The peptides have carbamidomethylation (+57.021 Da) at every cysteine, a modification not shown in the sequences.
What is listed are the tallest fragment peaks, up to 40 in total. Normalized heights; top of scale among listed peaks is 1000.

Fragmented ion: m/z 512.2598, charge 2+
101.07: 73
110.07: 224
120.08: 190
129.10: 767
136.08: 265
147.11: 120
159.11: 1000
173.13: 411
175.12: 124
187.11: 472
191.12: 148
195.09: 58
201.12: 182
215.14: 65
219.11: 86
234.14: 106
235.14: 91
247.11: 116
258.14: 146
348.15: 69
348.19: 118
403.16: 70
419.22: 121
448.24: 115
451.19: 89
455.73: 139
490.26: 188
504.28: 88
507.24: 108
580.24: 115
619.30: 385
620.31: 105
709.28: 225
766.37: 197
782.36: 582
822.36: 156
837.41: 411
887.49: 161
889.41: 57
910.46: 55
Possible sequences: {"SVAFEAANSK": "almost certain"}
Mods: none
Chemical formula: C44H70N12O16
Monoisotopic mass: 1022.5033 Da
Explained intensity: 55%
Backbone bonds with an ion: 8 of 9
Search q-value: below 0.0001
Precursor neutral mass: 1022.505 Da
Order taken from the database: S1-V2
Labelled peaks: 120.08 = F immonium; 129.10 = y1-H2O; 147.11 = y1; 159.11 = a2; 187.11 = b2; 191.12 = internal AF-CO; 219.11 = internal AF; 234.14 = y2; 258.14 = b3; 348.15 = internal AFE; 348.19 = y3; 419.22 = y4; 490.26 = y5; 619.30 = y6; 766.37 = y7; 837.41 = y8

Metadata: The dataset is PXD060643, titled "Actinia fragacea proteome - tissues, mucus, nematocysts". The sample under study is from Actinia fragacea. Digestion enzyme: trypsin. The measurements were made on Q Exactive HF.